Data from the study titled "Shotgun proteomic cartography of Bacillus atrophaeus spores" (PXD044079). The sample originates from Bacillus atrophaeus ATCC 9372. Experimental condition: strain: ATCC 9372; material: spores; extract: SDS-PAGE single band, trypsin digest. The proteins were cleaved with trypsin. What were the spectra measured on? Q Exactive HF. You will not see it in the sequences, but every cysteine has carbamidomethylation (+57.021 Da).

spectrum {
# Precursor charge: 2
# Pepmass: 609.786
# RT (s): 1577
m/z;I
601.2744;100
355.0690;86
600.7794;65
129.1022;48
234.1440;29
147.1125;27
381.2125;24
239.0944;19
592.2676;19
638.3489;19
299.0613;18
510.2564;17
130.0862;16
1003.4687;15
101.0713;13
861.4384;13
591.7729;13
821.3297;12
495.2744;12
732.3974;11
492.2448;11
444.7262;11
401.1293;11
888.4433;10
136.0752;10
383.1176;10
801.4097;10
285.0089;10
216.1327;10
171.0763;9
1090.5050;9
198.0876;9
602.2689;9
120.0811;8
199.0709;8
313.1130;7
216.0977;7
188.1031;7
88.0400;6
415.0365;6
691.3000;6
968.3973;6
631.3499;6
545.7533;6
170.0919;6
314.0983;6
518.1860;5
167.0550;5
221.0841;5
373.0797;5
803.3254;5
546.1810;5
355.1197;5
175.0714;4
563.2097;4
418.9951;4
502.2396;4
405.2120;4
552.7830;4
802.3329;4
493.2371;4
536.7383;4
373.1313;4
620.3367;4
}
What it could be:
* QSDSYKEFSK (prob. 99%)
Mods: none
Elemental formula: C53H79N13O20
Backbone bonds with an ion: 9 of 9
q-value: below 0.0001
Species: Bacillus atrophaeus
Precursor neutral mass: 1217.557 Da
Peak assignments: 601.2744 -> parent-NH3++, 600.7794 -> parent-H2O++, 129.1022 -> y(1)-H2O, 234.1440 -> y(2), 147.1125 -> y(1), 381.2125 -> y(3), 638.3489 -> y(5), 510.2564 -> y(4), 130.0862 -> y(1)-NH3, 1003.4687 -> y(8), 101.0713 -> a(1), 821.3297 -> b(7)-NH3, 492.2448 -> y(4)-H2O, 444.7262 -> y(7)++, 401.1293 -> b(4)-NH3, 888.4433 -> y(7), 136.0752 -> imm(Y), 801.4097 -> y(6), 216.1327 -> y(2)-H2O, 1090.5050 -> y(9), 198.0876 -> b(2)-H2O, 120.0811 -> imm(F), 199.0709 -> b(2)-NH3, 313.1130 -> b(3)-H2O, 216.0977 -> b(2), 188.1031 -> a(2), 88.0400 -> imm(D), 691.3000 -> b(6)-H2O, 968.3973 -> b(8)-NH3, 545.7533 -> y(9)++, 314.0983 -> b(3)-NH3, 563.2097 -> b(5)-H2O, 502.2396 -> y(8)++, 405.2120 -> int(KEF), 620.3367 -> y(5)-H2O